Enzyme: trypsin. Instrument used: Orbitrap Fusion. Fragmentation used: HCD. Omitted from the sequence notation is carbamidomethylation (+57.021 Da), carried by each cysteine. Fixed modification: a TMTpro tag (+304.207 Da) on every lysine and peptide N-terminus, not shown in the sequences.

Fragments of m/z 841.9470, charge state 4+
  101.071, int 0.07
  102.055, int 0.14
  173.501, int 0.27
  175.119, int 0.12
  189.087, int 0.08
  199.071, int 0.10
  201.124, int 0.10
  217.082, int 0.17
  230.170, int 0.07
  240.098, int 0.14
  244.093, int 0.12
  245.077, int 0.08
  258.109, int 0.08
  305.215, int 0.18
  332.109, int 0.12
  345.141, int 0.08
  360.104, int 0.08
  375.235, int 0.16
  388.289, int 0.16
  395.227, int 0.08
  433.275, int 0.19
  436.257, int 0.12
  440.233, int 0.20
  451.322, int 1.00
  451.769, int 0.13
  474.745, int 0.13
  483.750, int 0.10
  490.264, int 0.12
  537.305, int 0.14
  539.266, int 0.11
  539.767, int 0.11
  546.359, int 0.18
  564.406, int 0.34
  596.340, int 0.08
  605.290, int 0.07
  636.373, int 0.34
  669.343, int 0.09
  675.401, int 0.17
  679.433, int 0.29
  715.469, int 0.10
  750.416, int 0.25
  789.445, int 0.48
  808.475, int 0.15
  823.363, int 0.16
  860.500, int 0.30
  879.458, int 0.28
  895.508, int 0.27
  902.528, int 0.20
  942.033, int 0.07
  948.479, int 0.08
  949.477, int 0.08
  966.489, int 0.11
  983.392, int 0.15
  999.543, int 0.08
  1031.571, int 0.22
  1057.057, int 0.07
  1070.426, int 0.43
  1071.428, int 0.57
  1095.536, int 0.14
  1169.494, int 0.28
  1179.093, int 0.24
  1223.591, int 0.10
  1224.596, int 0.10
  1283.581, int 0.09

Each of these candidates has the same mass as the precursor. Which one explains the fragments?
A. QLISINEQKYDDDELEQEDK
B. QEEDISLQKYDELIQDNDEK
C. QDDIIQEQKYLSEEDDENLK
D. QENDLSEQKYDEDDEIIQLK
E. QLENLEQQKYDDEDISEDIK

E (QLENLEQQKYDDEDISEDIK).

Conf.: firm, 99%
What each peak is:
101.071	Q immonium
102.055	E immonium
305.215	tag ion
332.109	int(SED)
360.104	int(DDE)
433.275	b1
451.322	y1
546.359	b2
564.406	y2
675.401	b3
679.433	y3
789.445	b4
808.475	y4
860.500	b9 2+
895.508	y5
902.528	b5
942.033	b10 2+
999.543	b11 2+
1031.571	b6
1057.057	b12 2+
1179.093	b14 2+